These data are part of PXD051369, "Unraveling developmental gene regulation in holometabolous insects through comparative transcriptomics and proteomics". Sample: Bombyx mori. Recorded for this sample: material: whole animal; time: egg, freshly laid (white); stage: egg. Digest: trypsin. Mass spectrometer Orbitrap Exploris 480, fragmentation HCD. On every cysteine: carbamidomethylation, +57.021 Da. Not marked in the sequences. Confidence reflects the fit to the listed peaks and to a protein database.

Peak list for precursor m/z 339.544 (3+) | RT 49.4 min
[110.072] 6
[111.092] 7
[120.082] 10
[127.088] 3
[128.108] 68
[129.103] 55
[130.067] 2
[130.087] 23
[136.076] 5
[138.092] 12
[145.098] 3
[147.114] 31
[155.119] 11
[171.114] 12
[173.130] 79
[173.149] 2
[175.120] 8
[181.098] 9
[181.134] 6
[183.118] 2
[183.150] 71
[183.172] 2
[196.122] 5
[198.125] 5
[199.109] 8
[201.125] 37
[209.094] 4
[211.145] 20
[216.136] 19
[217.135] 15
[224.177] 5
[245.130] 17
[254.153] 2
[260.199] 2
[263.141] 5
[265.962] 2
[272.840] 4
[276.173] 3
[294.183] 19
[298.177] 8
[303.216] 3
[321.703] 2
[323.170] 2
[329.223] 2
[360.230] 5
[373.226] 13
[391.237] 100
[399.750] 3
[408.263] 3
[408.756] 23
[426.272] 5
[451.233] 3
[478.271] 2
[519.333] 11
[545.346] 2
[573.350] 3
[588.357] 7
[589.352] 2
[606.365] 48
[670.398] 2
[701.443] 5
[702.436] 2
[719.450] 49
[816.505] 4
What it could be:
1. VTPLSKPFK: 99%
Modifications: none | Backbone bonds with an ion: 7 of 8 | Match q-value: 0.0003 | Protein: Gelsolin-like domain-containing protein (A0A8R2HNI6) | Location: 309-317 | Protein's organism: Bombyx mori | Residues whose order the peaks leave open: V1-T2
Ion assignments: {"147.114": "y1", "294.183": "y2", "391.237": "y3", "196.122": "y3^2+", "519.333": "y4", "606.365": "y5", "719.450": "y6", "360.230": "y6^2+", "816.505": "y7", "408.756": "y7^2+", "272.840": "y7^3+", "201.125": "b2", "298.177": "b3", "129.103": "y1-18", "130.087": "y1-17", "276.173": "y2-18", "373.226": "y3-18", "588.357": "y5-18", "701.443": "y6-18", "399.750": "y7-18^2+", "173.130": "a2", "171.114": "internal TP-28", "181.098": "internal TP-18", "183.150": "internal PL-28", "198.125": "internal SK-18", "199.109": "internal TP", "211.145": "internal PL", "216.136": "internal SK", "217.135": "internal PF-28", "245.130": "internal PF", "329.223": "internal LSK", "426.272": "internal PLSK", "670.398": "internal PLSKPF", "120.082": "imm F"}